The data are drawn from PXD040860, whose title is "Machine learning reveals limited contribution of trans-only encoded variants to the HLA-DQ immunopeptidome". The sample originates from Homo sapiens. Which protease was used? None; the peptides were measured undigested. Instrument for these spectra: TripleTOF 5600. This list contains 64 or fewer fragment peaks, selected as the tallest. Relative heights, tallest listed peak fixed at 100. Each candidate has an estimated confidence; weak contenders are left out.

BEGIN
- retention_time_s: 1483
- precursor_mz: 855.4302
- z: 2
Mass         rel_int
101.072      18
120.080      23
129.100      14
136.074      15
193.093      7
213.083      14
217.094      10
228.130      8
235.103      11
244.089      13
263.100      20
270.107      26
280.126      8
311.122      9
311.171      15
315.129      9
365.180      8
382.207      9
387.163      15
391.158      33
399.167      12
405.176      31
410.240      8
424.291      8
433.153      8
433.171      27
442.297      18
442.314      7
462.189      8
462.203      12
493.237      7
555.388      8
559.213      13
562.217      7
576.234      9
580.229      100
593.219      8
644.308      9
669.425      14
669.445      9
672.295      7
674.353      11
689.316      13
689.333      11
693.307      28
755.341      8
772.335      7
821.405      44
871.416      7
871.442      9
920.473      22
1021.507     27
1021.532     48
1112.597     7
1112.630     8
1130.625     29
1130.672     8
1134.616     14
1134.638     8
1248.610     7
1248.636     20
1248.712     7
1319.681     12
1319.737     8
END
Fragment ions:
y(2)+ 311.122
y(5)+ 580.229
y(6)+ 693.307
y(7)+ 821.405
y(8)+ 920.473
y(9)+ 1021.532
y(10)+ 1134.616
y(11)+ 1248.636
y(12)+ 1319.681
b(2)+ 263.100
b(3)+ 391.158
b(4)+ 462.203
b(5)+ 576.234
b(6)+ 689.333
b(10)+ 1130.625
y(5)-H2O+ 562.217
b(5)-NH3+ 559.213
b(6)-NH3+ 672.295
b(7)-H2O+ 772.335
b(8)-H2O+ 871.442
b(10)-H2O+ 1112.597
a(2)+ 235.103
internal PD 213.083
internal NL 228.130
internal DQ 244.089
internal PDG 270.107
internal DQA 315.129
internal PDGY 433.171
internal LTVK 442.297
immonium Q 101.072
immonium F 120.080
immonium Y 136.074
Interpretation: FDQANLTVKLPDGYE 0.99
PTMs: none; Formula: C77H116N18O26; Theoretical neutral mass: 1708.8308 Da; Explained intensity: 66%; Cleavages seen: 10 of 14; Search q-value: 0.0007; Protein: Galectin-1 (LGALS1, P09382); Protein's organism: Homo sapiens; Measured neutral mass: 1708.846 Da; Order not shown by the fragments: F1-D2, P11-G13, Y14-E15